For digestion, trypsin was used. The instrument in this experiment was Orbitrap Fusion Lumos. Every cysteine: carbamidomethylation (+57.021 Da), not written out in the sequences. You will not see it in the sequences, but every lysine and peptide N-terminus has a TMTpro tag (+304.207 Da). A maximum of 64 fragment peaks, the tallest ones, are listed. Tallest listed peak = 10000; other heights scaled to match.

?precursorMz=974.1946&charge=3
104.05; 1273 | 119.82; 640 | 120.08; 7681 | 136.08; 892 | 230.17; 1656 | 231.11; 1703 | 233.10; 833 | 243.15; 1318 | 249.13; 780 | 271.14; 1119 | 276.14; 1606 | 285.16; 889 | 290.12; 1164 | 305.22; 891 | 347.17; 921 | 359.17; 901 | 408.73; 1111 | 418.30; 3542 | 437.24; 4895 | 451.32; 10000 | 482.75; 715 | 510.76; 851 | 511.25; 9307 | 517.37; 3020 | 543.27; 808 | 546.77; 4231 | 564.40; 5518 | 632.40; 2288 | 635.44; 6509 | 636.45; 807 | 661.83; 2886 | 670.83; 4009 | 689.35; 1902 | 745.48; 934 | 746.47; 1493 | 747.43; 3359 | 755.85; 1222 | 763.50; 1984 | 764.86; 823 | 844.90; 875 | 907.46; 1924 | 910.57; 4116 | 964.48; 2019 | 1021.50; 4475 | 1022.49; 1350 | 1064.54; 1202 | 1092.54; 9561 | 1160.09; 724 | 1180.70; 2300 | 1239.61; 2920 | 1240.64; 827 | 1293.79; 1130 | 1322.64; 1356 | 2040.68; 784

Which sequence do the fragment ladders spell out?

Precursor neutral mass is 2919.562 Da (m/z 974.1946, charge state 3+).

y series, C-terminal end first, starting from the mass of water plus a proton (19.018):
y1 451.32: +432.30 = K(+304.21)
y2 564.40: +113.08 = L/I
y3 635.44: +71.04 = A
y4 763.50: +128.06 = Q
y5 910.57: +147.07 = F
y? 1180.70: +270.13 = perhaps N + R (order unknown)
y? 1293.79: +113.09 = L/I
Step from the final y ion to the whole peptide (MH+): 1626.78 = a gap of unknown composition

With a proton (1.007) as the starting point, the b ladder from the N-terminus reads:
b1 418.30: +417.29 = L/I with the terminal +304.21
b2 517.37: +99.07 = V
b3 632.40: +115.03 = D
b4 747.43: +115.03 = D
b5 907.46: +160.03 = C(+57.02)
b6 964.48: +57.02 = G
b7 1021.50: +57.02 = G
b8 1092.54: +71.04 = A
b9 1239.61: +147.07 = F

Across the two ladders, b 1239.61 to the complement of y 1293.79: 388.18 = a gap of unknown composition

So far the sequence reads LVDDCGGAF[gap 388.18]L[gap 270.13]FQALK, with masses in place of the unread parts. L = Leu or Ile.

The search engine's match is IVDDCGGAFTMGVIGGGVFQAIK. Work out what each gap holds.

388.18: TMGV, 388.178 by calculation
270.13: GGGV, 270.133 by calculation
Whole peptide: calculated 2919.548 Da, measured 2919.562.

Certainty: 99%
Assignments: imm(M) at 104.05, imm(F) at 120.08, internal FT-H2O at 231.11, internal TM at 233.10, internal FT at 249.13, internal GGGV at 271.14, internal FQ at 276.14, internal IGGG at 285.16, internal TMG at 290.12, whole tag at 305.22, internal FQA at 347.17, b1 at 418.30, y1 at 451.32, b2 at 517.37, y2 at 564.40, b3 at 632.40, y3 at 635.44, y4-NH3 at 746.47, b4 at 747.43, y4 at 763.50, b5 at 907.46, y5 at 910.57, b6 at 964.48, b7 at 1021.50, a8 at 1064.54, b8 at 1092.54, y9 at 1180.70, b9 at 1239.61, y10 at 1293.79, b10-H2O at 1322.64